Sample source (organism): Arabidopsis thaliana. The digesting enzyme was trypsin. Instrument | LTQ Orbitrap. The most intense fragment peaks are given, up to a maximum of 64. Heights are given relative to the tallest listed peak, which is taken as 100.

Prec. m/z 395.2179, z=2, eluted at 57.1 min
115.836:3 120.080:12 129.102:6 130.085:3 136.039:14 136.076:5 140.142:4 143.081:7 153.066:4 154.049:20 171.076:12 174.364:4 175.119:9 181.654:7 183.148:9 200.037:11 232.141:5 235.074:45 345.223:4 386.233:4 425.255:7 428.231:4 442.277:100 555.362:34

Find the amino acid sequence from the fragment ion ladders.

The precursor ion (m/z 395.2179, charge 2+) has a neutral mass of 788.421 Da.

Beginning at water plus a proton (19.018), read the y ions from the C-terminus:
y1 175.119: +156.101 = R
y2 232.141: +57.022 = G
y3 345.223: +113.082 = L/I
y4 442.277: +97.054 = P
y5 555.362: +113.085 = L/I
Taking the last y ion from MH+ leaves 234.07 = a mass that would fit C + M, or M(+15.99) + S

Together the steps give [234.07 Da]LPLGR, with each open stretch written as its mass. Leu and Ile weigh the same, so both are written L.

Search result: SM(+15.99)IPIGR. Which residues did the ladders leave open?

SM(+15.99) accounts for the 234.07 gap (calc. 234.067).
The peptide's calculated mass is 788.421 Da.

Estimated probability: 0.99
Ions assigned: 171.076 b2-CH4SO+, 175.119 y1+, 232.141 y2+, 235.074 b2+, 345.223 y3+, 425.255 y4-NH3+, 442.277 y4+, 555.362 y5+